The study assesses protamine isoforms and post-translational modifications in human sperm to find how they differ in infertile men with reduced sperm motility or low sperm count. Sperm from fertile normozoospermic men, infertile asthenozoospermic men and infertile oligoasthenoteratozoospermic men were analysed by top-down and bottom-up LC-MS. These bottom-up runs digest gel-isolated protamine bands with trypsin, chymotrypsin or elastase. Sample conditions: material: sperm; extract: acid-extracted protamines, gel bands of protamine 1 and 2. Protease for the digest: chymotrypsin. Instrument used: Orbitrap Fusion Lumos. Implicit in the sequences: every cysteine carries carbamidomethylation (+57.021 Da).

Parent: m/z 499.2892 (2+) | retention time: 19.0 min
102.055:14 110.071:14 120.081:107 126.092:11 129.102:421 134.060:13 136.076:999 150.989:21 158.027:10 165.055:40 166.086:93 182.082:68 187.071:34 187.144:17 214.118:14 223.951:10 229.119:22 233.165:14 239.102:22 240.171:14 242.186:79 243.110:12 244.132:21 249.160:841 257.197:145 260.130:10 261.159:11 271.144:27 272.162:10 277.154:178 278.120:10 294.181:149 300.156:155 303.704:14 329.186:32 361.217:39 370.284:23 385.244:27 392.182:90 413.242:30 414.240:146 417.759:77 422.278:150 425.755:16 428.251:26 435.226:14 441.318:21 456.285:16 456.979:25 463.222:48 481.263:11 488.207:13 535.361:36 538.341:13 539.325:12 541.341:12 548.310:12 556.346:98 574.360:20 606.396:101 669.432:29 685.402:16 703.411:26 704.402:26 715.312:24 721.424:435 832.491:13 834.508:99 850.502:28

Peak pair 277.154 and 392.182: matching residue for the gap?
The match is aspartate (D): gap 115.028, residue mass 115.027.

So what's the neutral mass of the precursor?
The value is 996.564 Da, the product of (m/z − 1.00728) and 2.

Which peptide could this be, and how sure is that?
YLDAIKKF, 0.99

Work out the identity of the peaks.
ion	m/z
y1 +F	166.086
y2 +K	294.181
y3 +K	422.278
y4 +I	535.361
y5 +A	606.396
y5++	303.704
y6 +D	721.424
y6++	361.217
y7 +L	834.508
y7++	417.759
b2 +YL	277.154
b3 +D	392.182
b4 +A	463.222
b6 +IK	704.402
b7 +K	832.491
y6-H2O	703.411
a2	249.160
a4	435.226
internal DA	187.071
internal LD	229.119
internal IK	242.186
internal KK	257.197
internal LDA	300.156
internal IKK	370.284
internal LDAI	413.242
internal DAIK	428.251
internal AIKK	441.318
imm F	120.081
imm Y	136.076

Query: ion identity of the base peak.
m/z 136.076 is due to imm Y, that is, the immonium ion of tyrosine.

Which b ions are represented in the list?
b2, b3, b4, b6 and b7.

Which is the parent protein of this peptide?
Serpin B3 (SERPINB3, P29508), residues 119 to 126 (other genes whose proteins hold it: 1).

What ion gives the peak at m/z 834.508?
That peak, m/z 834.508, is y7: the last 7 residues (LDAIKKF), charge 1+.